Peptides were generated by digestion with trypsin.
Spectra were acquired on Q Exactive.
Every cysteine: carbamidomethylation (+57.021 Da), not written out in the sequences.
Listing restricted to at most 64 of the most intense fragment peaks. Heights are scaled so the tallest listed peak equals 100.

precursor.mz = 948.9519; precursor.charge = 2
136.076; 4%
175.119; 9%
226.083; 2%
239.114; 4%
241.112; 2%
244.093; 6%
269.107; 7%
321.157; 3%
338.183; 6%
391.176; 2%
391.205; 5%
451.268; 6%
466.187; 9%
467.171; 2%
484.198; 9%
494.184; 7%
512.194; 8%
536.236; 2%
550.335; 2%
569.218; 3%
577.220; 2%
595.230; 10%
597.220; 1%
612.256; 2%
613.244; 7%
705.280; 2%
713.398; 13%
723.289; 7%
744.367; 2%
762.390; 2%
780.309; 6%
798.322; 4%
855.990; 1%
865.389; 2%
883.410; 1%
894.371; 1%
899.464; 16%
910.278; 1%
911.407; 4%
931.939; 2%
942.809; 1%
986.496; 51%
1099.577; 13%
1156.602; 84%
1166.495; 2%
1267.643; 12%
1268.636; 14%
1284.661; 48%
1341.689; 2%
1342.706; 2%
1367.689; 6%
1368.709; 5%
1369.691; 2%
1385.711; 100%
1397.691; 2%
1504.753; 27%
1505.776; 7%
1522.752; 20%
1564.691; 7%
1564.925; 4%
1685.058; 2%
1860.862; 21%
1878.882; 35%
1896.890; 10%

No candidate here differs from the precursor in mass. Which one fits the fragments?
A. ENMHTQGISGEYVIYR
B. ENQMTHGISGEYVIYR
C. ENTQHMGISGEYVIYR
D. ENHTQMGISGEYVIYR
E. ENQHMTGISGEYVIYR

Choose A, ENMHTQGISGEYVIYR. Looking at matched b and y ions, we get 16 for A, 12 for B, 12 for C, 12 for D and 12 for E.

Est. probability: 0.99
Fragment matches:
m/z 136.076: immonium Y
m/z 175.119: y_1+
m/z 226.083: b_2-H2O+
m/z 239.114: int. HT
m/z 241.112: int. MH-CO
m/z 244.093: b_2+
m/z 269.107: int. MH
m/z 321.157: y_2-NH3+
m/z 338.183: y_2+
m/z 451.268: y_3+
m/z 484.198: a_4+
m/z 494.184: b_4-H2O+
m/z 512.194: b_4+
m/z 550.335: y_4+
m/z 595.230: b_5-H2O+
m/z 613.244: b_5+
m/z 713.398: y_5+
m/z 723.289: b_6-H2O+
m/z 780.309: b_7-H2O+
m/z 798.322: b_7+
m/z 883.410: a_8+
m/z 894.371: b_8-NH3+
m/z 899.464: y_7+
m/z 911.407: b_8+
m/z 986.496: y_8+
m/z 1099.577: y_9+
m/z 1156.602: y_10+
m/z 1166.495: b_11-H2O+
m/z 1267.643: y_11-NH3+
m/z 1268.636: y_11-NH3+ M+1
m/z 1284.661: y_11+
m/z 1367.689: y_12-H2O+
m/z 1385.711: y_12+
m/z 1504.753: y_13-H2O+
m/z 1896.890: p+